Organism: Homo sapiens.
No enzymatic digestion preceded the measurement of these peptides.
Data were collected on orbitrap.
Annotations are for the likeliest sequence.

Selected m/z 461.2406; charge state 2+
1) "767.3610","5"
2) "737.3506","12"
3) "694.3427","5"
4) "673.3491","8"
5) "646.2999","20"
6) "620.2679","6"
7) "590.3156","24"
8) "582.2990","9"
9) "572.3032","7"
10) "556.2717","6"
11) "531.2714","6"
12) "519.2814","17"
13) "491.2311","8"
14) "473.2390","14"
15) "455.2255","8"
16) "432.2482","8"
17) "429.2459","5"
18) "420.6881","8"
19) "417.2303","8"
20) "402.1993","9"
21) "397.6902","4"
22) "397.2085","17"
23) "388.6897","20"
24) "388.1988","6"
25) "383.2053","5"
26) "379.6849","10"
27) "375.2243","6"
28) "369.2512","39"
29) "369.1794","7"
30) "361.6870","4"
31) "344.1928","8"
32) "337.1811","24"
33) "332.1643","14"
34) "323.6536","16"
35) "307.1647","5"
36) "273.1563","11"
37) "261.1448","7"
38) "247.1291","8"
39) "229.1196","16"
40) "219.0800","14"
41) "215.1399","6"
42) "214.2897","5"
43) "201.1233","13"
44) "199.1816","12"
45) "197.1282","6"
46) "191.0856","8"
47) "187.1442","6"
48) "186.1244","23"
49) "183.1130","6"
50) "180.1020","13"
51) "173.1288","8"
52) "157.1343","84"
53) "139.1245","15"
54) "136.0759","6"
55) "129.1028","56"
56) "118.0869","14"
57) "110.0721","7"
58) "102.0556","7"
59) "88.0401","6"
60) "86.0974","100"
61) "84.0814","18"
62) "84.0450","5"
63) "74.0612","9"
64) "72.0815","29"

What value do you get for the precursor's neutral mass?
The expression (m/z − 1.00728) × 2 evaluates to 920.467 Da.

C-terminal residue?
V, valine.

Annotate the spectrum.
| m/z | ion |
|---|---|
| 118.0869 | y1 |
| 247.1291 | y2 |
| 375.2243 | y3 |
| 432.2482 | y4 |
| 519.2814 | y5 |
| 590.3156 | y6 |
| 737.3506 | y7 |
| 369.1794 | y7++ |
| 332.1643 | b3 |
| 229.1196 | y2-H2O |
| 572.3032 | y6-H2O |
| 673.3491 | y7-CH4SO |
| 337.1811 | y7-CH4SO++ |
| 157.1343 | a2 |
| 273.1563 | internal-SGK |
| 344.1928 | internal-ASGK |
| 402.1993 | internal-SGKE |
| 72.0815 | Imm-V |
| 84.0450 | Imm-E-H2O |
| 84.0814 | Imm-K-NH3 |
| 86.0974 | Imm-L/I |
| 102.0556 | Imm-E |

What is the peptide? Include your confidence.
{"ALM[Oxidation]ASGKEV": 0.99}